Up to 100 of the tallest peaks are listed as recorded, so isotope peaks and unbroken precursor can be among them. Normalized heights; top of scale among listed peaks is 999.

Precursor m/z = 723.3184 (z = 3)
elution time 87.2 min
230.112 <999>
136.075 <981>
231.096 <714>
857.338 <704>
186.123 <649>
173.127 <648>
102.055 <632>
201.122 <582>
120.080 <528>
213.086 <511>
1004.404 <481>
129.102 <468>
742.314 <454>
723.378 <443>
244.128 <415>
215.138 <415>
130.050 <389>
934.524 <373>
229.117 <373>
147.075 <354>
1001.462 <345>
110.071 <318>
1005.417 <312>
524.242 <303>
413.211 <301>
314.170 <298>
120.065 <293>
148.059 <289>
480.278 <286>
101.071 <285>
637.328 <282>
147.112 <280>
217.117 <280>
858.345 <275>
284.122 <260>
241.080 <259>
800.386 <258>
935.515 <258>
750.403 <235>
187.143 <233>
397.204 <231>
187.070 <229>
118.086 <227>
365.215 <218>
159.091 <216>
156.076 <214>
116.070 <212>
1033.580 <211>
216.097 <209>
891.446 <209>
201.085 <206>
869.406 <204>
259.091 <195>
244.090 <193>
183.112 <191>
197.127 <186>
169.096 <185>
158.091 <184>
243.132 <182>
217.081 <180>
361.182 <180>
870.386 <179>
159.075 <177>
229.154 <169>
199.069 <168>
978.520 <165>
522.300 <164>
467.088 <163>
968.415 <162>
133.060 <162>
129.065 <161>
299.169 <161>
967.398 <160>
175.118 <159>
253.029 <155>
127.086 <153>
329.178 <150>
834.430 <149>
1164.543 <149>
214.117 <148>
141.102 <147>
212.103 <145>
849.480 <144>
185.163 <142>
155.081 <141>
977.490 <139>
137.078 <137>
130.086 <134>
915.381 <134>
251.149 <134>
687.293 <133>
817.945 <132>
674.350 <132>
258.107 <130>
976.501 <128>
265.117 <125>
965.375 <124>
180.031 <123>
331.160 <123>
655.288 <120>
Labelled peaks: 102.055 immonium E, 110.071 immonium H, 120.080 immonium F, 136.075 immonium Y, 137.078 immonium Y isotope, 158.091 y1-NH3, 175.118 y1, 251.149 b2, 361.182 y3, 524.242 y4, 637.328 b6, 655.288 y5, 742.314 y6, 800.386 b7, 857.338 y7, 858.345 y7 isotope, 869.406 b8-H2O, 1001.462 b9, 1004.404 y8
Top candidate: HILSGEYSNYFDSMYGER
ID confidence: 99%
Monoisotopic mass: 2166.9317 Da | Backbone bonds with an ion: 11 of 17 | Protein match: dTDP-glucose 4,6-dehydratase (rfbB, A0ABX6J4I5) | Position in protein: 322-339 | Order not shown by the fragments: H1-I2, L3-E6, S8-N9, G16-E17

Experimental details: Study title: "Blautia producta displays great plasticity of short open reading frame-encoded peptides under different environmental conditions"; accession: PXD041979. The sample derives from Blautia producta ATCC 27340 = DSM 2950. These conditions combined YCFA or BHI medium, different pH values and supplements (yeast extract, short-chain fatty acids or LPS). Full proteomes and low-molecular-weight fractions (after acidic or basic depletion of large proteins) were analysed by bottom-up proteomics, and two conditions were also analysed by top-down proteomics. The sample: strain: DSM 2950; genome: CP039126; material: cells; time: exponential phase; medium: YCFA; extract: low-molecular-weight fraction, basic depletion (ACN/TEAB). Peptides were generated by digestion with trypsin. Method used for fragmentation: HCD.